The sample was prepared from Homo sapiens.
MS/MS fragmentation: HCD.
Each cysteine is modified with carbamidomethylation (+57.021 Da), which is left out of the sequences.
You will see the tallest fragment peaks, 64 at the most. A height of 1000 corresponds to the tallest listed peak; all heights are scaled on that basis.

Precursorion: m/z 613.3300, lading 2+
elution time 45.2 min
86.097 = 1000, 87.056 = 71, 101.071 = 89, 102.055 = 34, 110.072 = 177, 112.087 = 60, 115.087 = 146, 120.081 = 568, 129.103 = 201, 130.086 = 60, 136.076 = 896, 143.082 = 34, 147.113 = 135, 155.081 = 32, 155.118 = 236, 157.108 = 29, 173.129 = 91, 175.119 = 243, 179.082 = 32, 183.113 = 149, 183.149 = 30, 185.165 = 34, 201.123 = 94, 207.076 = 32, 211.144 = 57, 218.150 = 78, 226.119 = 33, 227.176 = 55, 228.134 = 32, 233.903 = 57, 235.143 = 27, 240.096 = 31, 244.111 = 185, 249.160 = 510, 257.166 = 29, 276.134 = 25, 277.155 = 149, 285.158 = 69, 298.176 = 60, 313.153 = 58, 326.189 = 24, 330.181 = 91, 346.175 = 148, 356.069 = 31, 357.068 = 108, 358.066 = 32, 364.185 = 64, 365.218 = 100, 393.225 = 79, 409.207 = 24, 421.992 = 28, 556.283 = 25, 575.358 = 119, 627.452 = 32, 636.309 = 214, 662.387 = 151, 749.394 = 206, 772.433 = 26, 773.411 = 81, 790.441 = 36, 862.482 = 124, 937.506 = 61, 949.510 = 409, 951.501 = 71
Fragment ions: y1 (175.12); y3 (393.23); y5 (636.31); y6 (749.39); y7 (862.48); y8 (949.51); b2 (277.16); b3 (364.19); y1-H2O (157.11); b3-H2O (346.18); a2 (249.16); int. SL-CO (173.13); int. SL-H2O (183.11); int. SL (201.12); int. LI (227.18); int. IN (228.13); immonium L/I (86.10); immonium N (87.06); immonium E (102.06); immonium R-NH3 (112.09); immonium F (120.08); immonium Y (136.08)
Peptide: LYSLINEAFR
Confidence in the match: 99%
Formula: C57H88N14O16; Calculated monoisotopic mass: 1224.6503 Da; Backbone bonds with an ion: 6 of 9; Source protein: Peroxisomal bifunctional enzyme (EHHADH, Q08426); Residues: 624-633; Protein's organism: Homo sapiens; Precursor neutral mass: 1224.645 Da; Stretches of unproven order: L1-Y2, N6-E7, A8-F9